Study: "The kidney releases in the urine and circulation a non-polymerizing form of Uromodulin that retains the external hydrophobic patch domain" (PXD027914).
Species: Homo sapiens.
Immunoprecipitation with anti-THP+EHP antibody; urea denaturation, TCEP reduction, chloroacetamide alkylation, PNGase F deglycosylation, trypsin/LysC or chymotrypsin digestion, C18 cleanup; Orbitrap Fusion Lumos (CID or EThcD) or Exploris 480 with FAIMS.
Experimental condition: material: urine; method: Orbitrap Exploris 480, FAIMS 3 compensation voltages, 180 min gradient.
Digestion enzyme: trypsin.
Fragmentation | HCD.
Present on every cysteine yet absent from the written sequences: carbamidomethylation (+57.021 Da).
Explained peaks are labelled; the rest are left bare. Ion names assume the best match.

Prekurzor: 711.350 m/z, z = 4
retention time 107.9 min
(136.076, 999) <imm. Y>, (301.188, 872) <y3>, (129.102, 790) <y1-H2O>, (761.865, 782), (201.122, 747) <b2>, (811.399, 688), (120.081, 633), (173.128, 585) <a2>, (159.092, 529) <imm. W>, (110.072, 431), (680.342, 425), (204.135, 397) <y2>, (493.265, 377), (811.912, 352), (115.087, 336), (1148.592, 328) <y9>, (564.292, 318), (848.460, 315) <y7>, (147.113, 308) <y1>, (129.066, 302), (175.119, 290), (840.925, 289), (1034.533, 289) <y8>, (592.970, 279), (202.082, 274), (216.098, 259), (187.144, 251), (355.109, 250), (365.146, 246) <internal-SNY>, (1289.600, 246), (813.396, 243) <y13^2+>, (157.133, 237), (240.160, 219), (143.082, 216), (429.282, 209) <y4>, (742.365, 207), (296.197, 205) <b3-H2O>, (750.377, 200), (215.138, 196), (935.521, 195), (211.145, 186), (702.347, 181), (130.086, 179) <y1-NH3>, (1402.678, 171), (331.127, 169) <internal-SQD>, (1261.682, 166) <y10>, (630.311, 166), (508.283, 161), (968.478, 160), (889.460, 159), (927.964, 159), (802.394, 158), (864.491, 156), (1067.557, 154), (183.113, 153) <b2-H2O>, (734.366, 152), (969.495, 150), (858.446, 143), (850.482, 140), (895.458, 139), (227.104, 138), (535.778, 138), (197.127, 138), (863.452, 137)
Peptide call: VTITCQASQDISNYLNWYQQKPGK [0.90]
Chemical formula: C125H192N34O40S
Theoretical neutral mass: 2841.3756 Da
Bond coverage: 10 of 23
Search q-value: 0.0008
Taxon: Homo sapiens
Order not shown by the fragments: V1-T2, I3-I11, S12-Y14, Y18-Q20